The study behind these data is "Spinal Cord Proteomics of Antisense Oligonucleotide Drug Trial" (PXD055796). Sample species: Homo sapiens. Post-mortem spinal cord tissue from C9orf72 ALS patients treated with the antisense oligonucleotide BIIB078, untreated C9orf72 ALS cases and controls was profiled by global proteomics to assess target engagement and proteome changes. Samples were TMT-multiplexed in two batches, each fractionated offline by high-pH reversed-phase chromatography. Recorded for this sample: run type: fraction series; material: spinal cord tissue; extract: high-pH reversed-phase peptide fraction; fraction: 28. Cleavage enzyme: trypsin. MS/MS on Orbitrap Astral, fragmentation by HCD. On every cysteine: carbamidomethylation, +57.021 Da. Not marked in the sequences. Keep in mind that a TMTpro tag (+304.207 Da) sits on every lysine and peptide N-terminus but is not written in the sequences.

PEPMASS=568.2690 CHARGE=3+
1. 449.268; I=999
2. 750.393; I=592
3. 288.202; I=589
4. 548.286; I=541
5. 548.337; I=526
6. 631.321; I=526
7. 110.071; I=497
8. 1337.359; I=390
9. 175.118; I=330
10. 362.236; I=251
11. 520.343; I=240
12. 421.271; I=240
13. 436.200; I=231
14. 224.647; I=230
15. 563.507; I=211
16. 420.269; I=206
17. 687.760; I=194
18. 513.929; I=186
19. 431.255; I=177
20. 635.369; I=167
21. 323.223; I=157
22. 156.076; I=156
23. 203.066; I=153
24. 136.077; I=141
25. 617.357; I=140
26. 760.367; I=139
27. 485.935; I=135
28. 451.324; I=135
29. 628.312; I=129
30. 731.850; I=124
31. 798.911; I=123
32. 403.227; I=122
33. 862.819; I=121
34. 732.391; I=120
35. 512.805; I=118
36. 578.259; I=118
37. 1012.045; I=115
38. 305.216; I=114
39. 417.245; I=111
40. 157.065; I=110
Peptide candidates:
  GSVSDEEM(ox)MELR, 0.99
Mods: oxidation on M8 | Error: -1.3 ppm | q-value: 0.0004
Peak assignments:
m/z 175.118: y1
m/z 203.066: int. SD
m/z 288.202: y2
m/z 305.216: tag ion
m/z 362.236: b1
m/z 417.245: y3
m/z 421.271: a2
m/z 431.255: b2-H2O
m/z 449.268: b2
m/z 520.343: a3
m/z 548.286: y4
m/z 548.337: b3
m/z 617.357: b4-H2O
m/z 631.321: y5-CH4SO
m/z 635.369: b4
m/z 732.391: b5-H2O
m/z 750.393: b5
m/z 760.367: y6-CH4SO